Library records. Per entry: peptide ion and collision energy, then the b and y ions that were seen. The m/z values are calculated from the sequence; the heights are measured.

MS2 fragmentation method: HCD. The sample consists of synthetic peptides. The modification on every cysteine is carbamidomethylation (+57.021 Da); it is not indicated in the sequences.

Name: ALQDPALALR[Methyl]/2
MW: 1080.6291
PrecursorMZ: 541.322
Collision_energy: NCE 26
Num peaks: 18
185.128 24 b2
189.135 4 y1
302.219 5 y2
313.187 14 b3
327.719 15 y6(2+)
373.256 14 y3
428.214 19 b4
449.261 28 y8(2+)
486.340 6 y4
505.803 6 y9(2+)
525.267 1 b5
557.377 5 y5
596.304 1 b6
654.430 100 y6
709.388 2 b7
769.457 61 y7
780.425 1 b8
897.515 36 y8

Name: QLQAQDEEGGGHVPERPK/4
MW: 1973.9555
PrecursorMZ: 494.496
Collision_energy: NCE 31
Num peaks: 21
147.113 4 y1
242.150 6 b2
244.166 4 y2
313.685 6 y5(2+)
345.189 3 y10(3+)
370.208 15 b3
400.267 4 y3
431.748 5 y7(2+)
441.246 18 b4
460.259 3 y8(2+)
488.770 9 y9(2+)
517.281 68 y10(2+)
569.304 6 b5
581.802 39 y11(2+)
626.362 100 y5
646.323 12 y12(2+)
684.331 8 b6
703.837 20 y13(2+)
725.430 17 y6
813.374 3 b7
862.489 2 y7

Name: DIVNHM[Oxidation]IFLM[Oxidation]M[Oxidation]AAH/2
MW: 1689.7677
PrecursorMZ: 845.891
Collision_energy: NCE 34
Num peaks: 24
156.077 100 y1
227.114 26 y2
229.118 26 b2
298.151 11 y3
328.187 7 b3
442.230 2 b4
445.186 6 y4
493.742 3 b8(2+)
550.284 4 b9(2+)
579.289 17 b5
592.222 2 y5
623.802 3 b10(2+)
625.280 2 y10(2+)
697.319 1 b11(2+)
705.306 4 y6
726.324 12 b6
788.378 9 y13(2+)
839.408 10 b7
852.374 4 y7
965.458 3 y8
986.476 9 b8
1099.560 6 b9
1112.494 2 y9
1246.596 3 b10

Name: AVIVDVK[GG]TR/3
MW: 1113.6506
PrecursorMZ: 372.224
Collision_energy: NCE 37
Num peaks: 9
171.113 29 b2
175.119 30 y1
276.167 37 y2
284.197 4 b3
309.190 2 y4(2+)
518.305 42 y3
617.373 63 y4
732.400 100 y5
831.468 32 y6

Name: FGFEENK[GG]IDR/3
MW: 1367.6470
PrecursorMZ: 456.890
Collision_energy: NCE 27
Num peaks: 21
175.119 27 y1
202.119 1 y3(2+)
205.097 50 b2
290.146 58 y2
323.188 11 y4(2+)
352.166 6 b3
380.209 9 y5(2+)
403.230 100 y3
444.730 4 y6(2+)
481.208 8 b4
483.719 3 b7(2+)
509.252 18 y7(2+)
582.786 54 y8(2+)
610.251 5 b5
611.297 53 y9(2+)
645.368 20 y4
724.294 5 b6
759.411 22 y5
888.453 32 y6
966.432 2 b7
1017.496 19 y7

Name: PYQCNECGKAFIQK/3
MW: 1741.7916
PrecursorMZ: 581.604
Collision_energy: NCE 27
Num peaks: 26
147.113 29 y1
261.123 47 b2
275.171 18 y2
367.732 2 y6(2+)
388.255 10 y3
389.182 23 b3
396.242 3 y7(2+)
476.258 17 y8(2+)
535.324 12 y4
540.779 3 y9(2+)
597.800 11 y10(2+)
604.745 12 b10(2+)
606.361 25 y5
663.255 8 b5
677.816 60 y11(2+)
734.821 16 b12(2+)
741.845 95 y12(2+)
791.477 15 y7
792.298 13 b6
798.850 9 b13(2+)
823.377 100 y13(2+)
951.508 11 y8
1009.350 3 b8
1137.445 2 b9
1194.594 4 y10
1208.482 4 b10

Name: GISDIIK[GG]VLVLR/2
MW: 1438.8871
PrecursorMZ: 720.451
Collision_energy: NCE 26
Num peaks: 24
171.113 22 b2
175.119 33 y1
258.145 10 b3
288.203 74 y2
373.172 36 b4
387.271 84 y3
477.827 22 y7(2+)
486.256 59 b5
500.355 56 y4
534.369 13 y8(2+)
591.882 18 y9(2+)
599.340 28 b6
599.424 61 y5
635.398 91 y10(2+)
691.940 26 y11(2+)
841.562 98 y6
940.546 37 b8
954.646 100 y7
1053.630 58 b9
1067.730 24 y8
1152.699 39 b10
1182.757 10 y9
1265.783 20 b11
1269.789 22 y10

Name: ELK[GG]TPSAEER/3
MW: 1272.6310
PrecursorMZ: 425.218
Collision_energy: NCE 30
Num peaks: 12
175.119 30 y1
243.134 4 b2
252.624 2 y4(2+)
304.162 36 y2
344.667 48 y6(2+)
433.204 40 y3
485.272 7 b3
504.241 73 y4
586.320 6 b4
591.273 100 y5
688.326 89 y6
789.374 10 y7